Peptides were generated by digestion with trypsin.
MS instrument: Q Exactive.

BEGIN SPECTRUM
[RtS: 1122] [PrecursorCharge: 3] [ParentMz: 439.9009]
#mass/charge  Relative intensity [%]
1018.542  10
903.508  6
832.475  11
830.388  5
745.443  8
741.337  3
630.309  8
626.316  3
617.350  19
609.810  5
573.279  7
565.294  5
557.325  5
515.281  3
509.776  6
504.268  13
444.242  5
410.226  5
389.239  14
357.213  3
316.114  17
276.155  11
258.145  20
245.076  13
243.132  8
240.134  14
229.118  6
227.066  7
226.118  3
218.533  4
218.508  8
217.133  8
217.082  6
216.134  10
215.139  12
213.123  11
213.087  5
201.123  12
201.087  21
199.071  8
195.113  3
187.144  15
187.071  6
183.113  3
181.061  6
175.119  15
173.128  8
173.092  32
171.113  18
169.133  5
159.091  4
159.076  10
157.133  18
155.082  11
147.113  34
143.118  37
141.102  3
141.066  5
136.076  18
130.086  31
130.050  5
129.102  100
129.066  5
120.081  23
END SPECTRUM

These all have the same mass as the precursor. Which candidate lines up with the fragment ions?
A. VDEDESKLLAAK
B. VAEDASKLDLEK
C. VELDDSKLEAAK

The answer is B, VAEDASKLDLEK.

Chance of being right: 99%
Peak labels: 129.102 [y1-H2O]; 143.118 [a2]; 147.113 [y1]; 130.086 [y1-NH3]; 258.145 [y2-H2O]; 617.350 [y5]; 171.113 [b2]; 316.114 [int AED]; 389.239 [y3]; 504.268 [y4]; 832.475 [y7]; 276.155 [y2]; 1018.542 [y9]; 745.443 [y6]; 903.508 [y8]; 509.776 [y9++]; 565.294 [y10-H2O++]; 444.242 [int SKLD]; 609.810 [y11++]; 357.213 [int KLD]